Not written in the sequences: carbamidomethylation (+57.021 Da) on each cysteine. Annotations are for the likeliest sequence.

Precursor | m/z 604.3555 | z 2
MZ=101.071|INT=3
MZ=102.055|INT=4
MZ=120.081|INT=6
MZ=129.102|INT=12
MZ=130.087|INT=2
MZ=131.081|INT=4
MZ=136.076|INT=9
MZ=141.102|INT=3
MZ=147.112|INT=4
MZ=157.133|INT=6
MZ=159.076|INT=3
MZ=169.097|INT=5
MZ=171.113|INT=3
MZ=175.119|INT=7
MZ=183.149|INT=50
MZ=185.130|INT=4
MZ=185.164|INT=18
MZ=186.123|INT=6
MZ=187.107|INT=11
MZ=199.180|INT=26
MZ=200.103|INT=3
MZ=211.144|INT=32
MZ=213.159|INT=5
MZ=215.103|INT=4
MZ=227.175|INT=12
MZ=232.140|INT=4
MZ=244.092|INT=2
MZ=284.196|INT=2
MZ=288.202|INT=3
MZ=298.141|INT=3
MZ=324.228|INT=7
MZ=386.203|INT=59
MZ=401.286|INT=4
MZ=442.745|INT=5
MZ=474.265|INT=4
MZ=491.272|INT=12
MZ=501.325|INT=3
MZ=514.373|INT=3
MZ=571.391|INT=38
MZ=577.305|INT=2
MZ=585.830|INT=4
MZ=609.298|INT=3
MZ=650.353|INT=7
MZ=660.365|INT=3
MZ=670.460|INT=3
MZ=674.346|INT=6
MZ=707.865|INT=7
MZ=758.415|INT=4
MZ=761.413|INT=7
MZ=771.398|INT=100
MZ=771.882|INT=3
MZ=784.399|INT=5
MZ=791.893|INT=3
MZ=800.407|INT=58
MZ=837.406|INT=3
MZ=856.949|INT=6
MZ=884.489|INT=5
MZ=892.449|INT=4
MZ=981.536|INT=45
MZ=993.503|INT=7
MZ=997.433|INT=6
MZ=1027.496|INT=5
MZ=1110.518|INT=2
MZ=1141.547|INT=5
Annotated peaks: 175.119 y1 +R; 232.140 y2 +G; 474.265 y4 +LE; 674.346 y6 +AE; 771.398 y7 +P; 386.203 y7^2+; 884.489 y8 +L; 442.745 y8^2+; 981.536 y9 +P; 491.272 y9^2+; 227.175 b2 +LL; 324.228 b3 +P; 199.180 a2; 141.102 int(PA-CO); 169.097 int(PA); 183.149 int(LP-CO); 211.144 int(LP); 298.141 int(PAE); 102.055 immonium E
Peptide: LLPLPAELEGR (99%)
PTMs: none; Formula: C55H94N14O16; Error: -0.6 ppm; Bond coverage: 7 of 10; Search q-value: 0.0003; Measured neutral mass: 1206.696 Da
Probable co-eluting peptide: KLLDQGEAGDNVGLLLR, charge 3, m/z 604.34; its peaks: 288.202 y2; 401.286 y3; 514.373 y4; 571.391 y5; 670.460 y6; 1141.547 b11

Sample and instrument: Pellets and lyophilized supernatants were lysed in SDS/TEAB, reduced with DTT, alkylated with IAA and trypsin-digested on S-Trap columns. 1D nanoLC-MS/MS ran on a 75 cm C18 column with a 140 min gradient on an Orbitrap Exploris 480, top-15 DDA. Digestion of the proteins employed trypsin. Measured on Orbitrap Exploris 480 (HCD).